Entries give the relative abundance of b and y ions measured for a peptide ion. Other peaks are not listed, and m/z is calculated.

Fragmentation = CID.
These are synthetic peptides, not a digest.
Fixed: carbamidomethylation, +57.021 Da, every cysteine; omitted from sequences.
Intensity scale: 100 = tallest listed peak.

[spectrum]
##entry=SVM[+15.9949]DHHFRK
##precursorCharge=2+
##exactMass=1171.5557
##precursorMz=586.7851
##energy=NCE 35
(303.214 11) (y2+)
(334.143 5) (b3+)
(362.704 26) (y5++)
(420.217 5) (y6++)
(449.170 34) (b4+)
(450.282 29) (y3+)
(493.735 24) (y7++)
(513.732 79) (b8++)
(543.269 8) (y8++)
(723.288 16) (b6+)
(724.400 100) (y5+)
(839.427 11) (y6+)
(870.356 8) (b7+)
(986.463 5) (y7+)
(1026.457 3) (b8+)

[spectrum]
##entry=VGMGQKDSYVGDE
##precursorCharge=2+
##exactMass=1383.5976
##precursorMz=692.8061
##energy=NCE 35
(263.087 9) (y2+)
(288.138 1) (b3+)
(320.109 21) (y3+)
(419.177 21) (y4+)
(456.701 4) (y8++)
(473.218 7) (b5+)
(483.721 4) (b9++)
(520.730 1) (y9++)
(533.255 9) (b10++)
(549.241 1) (y10++)
(561.766 2) (b11++)
(582.241 8) (y5+)
(601.313 7) (b6+)
(614.761 12) (y11++)
(619.280 100) (b12++)
(643.272 10) (y12++)
(669.273 7) (y6+)
(716.340 6) (b7+)
(784.300 3) (y7+)
(803.372 10) (b8+)
(912.395 12) (y8+)
(966.435 49) (b9+)
(1040.453 3) (y9+)
(1065.503 100) (b10+)
(1097.475 12) (y10+)
(1122.525 13) (b11+)
(1237.552 4) (b12+)

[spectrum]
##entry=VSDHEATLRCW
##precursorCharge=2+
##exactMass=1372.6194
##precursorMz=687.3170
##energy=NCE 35
(320.140 2) (b6++)
(365.128 10) (y2+)
(368.184 3) (y5++)
(439.194 12) (b4+)
(505.257 11) (b9++)
(521.229 30) (y3+)
(536.753 46) (y8++)
(568.236 34) (b5+)
(585.272 50) (b10++)
(594.267 32) (y9++)
(634.313 26) (y4+)
(637.783 21) (y10++)
(639.273 19) (b6+)
(735.361 43) (y5+)
(740.321 7) (b7+)
(806.398 100) (y6+)
(853.405 10) (b8+)
(935.440 61) (y7+)
(1009.506 20) (b9+)
(1072.499 6) (y8+)
(1169.537 2) (b10+)
(1187.526 4) (y9+)